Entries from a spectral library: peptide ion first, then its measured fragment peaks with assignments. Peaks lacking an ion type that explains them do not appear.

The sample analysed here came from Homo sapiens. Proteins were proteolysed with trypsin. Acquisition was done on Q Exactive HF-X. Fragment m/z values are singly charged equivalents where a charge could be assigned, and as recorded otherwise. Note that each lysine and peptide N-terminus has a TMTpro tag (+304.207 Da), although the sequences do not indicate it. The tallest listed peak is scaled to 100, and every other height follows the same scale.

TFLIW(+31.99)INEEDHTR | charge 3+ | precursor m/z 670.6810
110.072 21 imm. H
112.087 3 imm. R-NH3
120.081 11 imm. F
158.093 4 y1-NH3
175.119 57 y1
239.114 4 HT internal
253.093 3 DH internal
276.167 10 y2
304.166 6 IW(+31.99)-CO internal
305.214 8 cleaved tag
332.161 5 IW(+31.99) internal
395.215 4 y3-H2O
396.200 4 y3-NH3
406.262 25 b1
413.226 51 y3
525.336 9 a2
528.253 11 y4
535.321 9 b2-H2O
553.331 71 b2
638.421 15 a3
639.286 3 y5-H2O
648.405 4 b3-H2O
657.296 14 y5
666.416 100 b3
751.505 4 a4
761.489 13 b4-H2O
768.328 7 y6-H2O
779.500 28 b4
786.338 13 y6
883.355 13 y7-NH3
900.382 37 y7
996.444 4 y8-NH3
997.569 7 b5
1013.465 18 y8
1214.509 14 y9-NH3
1231.536 7 y9
1344.619 4 y10
How sure: 90%